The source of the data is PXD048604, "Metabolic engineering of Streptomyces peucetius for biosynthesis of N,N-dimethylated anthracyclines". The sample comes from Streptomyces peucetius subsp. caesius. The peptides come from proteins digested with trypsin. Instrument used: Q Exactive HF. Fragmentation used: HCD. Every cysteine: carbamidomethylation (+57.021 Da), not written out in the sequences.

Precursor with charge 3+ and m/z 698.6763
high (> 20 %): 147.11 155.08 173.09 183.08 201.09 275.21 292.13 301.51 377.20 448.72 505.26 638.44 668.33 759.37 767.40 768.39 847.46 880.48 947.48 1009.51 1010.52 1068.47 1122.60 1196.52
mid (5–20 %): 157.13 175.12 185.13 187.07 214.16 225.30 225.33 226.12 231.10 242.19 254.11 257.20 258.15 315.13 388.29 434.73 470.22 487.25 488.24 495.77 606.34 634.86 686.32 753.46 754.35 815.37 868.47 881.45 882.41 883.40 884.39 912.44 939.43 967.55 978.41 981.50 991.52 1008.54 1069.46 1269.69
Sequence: EAAETRNQGEQLVYQTEK
Conf.: 90%
PTMs: none | Molecular formula: C87H140N26O34 | Calculated mass: 2093.0025 Da | Precursor mass error: +2.2 ppm | Share of listed intensity explained: 53% | Bonds covered: 8 of 17 | Order taken from the database: E1-A2, A3-E10, T16-E17
Marked peaks:
mz,ion
147.11,y1
173.09,a2
183.08,b2-H2O
187.07,int GE
201.09,b2
231.10,int ET
254.11,b3-H2O
258.15,y2-H2O
292.13,int YQ
315.13,int QGE
377.20,y3
487.25,y4-H2O
488.24,y4-NH3
495.77,y8-H2O(2+)
505.26,y4
668.33,y5
754.35,b7-H2O
767.40,y6
880.48,y7
882.41,b8-H2O
883.40,b8-NH3
939.43,b9-H2O
991.52,y8-NH3
1008.54,y8
1068.47,b10-H2O
1069.46,b10-NH3
1196.52,b11-H2O